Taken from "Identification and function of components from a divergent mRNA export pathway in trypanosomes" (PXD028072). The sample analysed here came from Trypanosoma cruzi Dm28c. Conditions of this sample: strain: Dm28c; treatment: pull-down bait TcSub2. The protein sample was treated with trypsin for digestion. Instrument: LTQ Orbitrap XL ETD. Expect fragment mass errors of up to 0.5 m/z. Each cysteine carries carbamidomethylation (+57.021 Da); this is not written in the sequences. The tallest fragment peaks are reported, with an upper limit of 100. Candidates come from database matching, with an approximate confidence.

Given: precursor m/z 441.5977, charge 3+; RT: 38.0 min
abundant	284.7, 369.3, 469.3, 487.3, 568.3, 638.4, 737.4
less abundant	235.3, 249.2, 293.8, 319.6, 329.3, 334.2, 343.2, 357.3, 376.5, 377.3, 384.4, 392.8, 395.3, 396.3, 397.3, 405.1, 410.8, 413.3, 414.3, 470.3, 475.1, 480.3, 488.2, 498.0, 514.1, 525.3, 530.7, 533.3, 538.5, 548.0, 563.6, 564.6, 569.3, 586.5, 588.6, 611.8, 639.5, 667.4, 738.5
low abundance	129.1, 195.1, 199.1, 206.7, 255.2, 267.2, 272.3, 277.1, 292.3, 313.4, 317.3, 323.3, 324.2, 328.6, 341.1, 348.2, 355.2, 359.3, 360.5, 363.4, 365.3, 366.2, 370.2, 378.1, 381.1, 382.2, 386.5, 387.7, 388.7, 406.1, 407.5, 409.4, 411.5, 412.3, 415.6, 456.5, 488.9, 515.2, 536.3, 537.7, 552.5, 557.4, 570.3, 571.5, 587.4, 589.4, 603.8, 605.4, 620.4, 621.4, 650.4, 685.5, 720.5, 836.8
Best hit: KEVPAIVVGTPGR
Reliability: 99%
Modified residues: none; Monoisotopic mass: 1321.7718 Da; Cleavages seen: 6 of 12; Protein: RNA helicase (TCDM_04204, V5B1V6); Observed mass: 1321.771 Da; Order taken from the database: K1-E2, P4-A5, G9-R13
Assigned peaks:
284.7,y6-H2O++
334.2,y7-H2O++
357.3,b3
369.3,b7++
413.3,y4-NH3
469.3,y5-H2O
487.3,y5
488.2,y5 isotope
525.3,b5
533.3,y11++
586.5,y6
587.4,y6 isotope
638.4,b6
639.5,b6 isotope
685.5,y7
737.4,b7
738.5,b7 isotope